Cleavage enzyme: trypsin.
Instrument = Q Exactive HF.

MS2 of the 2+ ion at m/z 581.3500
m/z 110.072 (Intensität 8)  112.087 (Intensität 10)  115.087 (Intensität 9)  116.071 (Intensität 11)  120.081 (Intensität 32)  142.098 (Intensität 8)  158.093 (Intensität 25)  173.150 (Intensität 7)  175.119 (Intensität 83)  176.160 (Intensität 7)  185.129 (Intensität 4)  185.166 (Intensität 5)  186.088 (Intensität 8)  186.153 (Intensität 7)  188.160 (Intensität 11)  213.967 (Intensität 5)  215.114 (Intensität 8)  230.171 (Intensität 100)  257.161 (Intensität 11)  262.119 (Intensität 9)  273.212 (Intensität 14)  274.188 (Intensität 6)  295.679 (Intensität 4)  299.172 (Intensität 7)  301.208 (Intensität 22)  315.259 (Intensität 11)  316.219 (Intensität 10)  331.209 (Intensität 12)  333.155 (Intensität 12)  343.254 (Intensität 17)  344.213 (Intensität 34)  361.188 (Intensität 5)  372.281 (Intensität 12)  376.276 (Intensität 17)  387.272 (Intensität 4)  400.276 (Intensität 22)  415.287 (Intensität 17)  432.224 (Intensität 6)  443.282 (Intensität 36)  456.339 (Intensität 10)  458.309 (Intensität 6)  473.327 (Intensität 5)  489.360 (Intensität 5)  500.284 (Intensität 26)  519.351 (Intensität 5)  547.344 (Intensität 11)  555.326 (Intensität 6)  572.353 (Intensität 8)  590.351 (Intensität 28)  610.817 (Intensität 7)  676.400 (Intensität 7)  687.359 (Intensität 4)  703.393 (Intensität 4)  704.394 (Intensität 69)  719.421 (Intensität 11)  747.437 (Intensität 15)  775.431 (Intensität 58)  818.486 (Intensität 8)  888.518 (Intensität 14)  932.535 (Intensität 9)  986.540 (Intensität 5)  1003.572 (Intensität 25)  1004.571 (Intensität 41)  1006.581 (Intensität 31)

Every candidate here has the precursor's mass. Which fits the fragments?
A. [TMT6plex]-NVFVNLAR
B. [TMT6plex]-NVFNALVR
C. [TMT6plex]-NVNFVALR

Candidate B, [TMT6plex]-NVFNALVR.

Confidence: 0.90
Fragment ions: {"y1": 175.12, "y2": 274.19, "y3": 387.27, "y4": 458.31, "y5": 572.35, "y6": 719.42, "y7": 818.49, "b1": 344.21, "b2": 443.28, "b3": 590.35, "b4": 704.39, "b5": 775.43, "b6": 888.52, "y1-NH3": 158.09, "y2-NH3": 257.16, "y5-NH3": 555.33, "a1": 316.22, "a2": 415.29, "a4": 676.40, "a5": 747.44, "AL internal": 185.13, "NA internal": 186.09, "FN internal": 262.12, "NAL internal": 299.17, "FNA internal": 333.16, "VFN internal": 361.19, "VFNA internal": 432.22, "immonium R-NH3": 112.09, "immonium F": 120.08, "whole tag": 230.17}